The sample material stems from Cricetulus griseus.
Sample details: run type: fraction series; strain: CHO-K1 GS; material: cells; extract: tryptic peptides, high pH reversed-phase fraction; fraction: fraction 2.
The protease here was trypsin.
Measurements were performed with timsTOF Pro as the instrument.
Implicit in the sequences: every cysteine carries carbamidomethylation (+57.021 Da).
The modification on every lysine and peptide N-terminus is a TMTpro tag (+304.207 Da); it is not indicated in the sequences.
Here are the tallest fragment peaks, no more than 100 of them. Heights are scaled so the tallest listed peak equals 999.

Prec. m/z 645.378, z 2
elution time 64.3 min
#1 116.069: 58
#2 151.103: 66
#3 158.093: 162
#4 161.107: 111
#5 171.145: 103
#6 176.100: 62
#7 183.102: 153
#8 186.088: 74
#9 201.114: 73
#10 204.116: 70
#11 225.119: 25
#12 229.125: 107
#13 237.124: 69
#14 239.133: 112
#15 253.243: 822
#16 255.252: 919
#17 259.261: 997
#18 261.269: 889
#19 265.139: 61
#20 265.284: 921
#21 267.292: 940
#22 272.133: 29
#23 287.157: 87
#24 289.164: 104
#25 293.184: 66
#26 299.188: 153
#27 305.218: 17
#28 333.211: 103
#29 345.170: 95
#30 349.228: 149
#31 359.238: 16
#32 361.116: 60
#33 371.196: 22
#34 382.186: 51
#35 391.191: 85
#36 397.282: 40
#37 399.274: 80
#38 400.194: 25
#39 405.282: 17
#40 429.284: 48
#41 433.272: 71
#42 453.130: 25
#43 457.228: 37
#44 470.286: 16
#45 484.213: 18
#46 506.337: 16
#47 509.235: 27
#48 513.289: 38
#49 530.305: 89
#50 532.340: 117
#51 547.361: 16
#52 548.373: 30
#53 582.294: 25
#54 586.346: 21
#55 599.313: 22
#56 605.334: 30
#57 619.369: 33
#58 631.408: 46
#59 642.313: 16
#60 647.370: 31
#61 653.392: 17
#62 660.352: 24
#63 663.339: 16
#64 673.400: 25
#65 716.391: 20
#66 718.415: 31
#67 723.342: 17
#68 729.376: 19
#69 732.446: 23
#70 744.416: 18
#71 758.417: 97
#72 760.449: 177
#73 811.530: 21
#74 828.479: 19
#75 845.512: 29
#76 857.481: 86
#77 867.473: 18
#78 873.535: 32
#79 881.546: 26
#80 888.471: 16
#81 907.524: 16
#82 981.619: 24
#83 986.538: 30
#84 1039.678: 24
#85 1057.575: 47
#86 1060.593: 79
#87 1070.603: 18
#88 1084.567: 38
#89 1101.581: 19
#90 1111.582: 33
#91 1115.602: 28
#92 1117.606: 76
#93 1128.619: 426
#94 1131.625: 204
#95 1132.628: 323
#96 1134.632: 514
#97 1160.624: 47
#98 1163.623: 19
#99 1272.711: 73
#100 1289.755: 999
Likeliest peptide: QVVELQNR (confidence 0.90)
Chemical formula: C49[13C]7H97N15[15N]2O17; Calculated monoisotopic mass: 1288.7424 Da; Explained intensity: 17%; Bonds covered: 6 of 7; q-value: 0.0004; Precursor neutral mass: 1288.741 Da; Order taken from the database: N7-R8
Annotated peaks: 158.093 -> y1-NH3, 272.133 -> y2-NH3, 289.164 -> y2, 371.196 -> y6-NH3++, 400.194 -> y3-NH3, 433.272 -> b1, 530.305 -> y4, 532.340 -> b2, 631.408 -> b3, 642.313 -> y5-NH3, 758.417 -> y6, 760.449 -> b4, 857.481 -> y7, 873.535 -> b5, 1289.755 -> precursor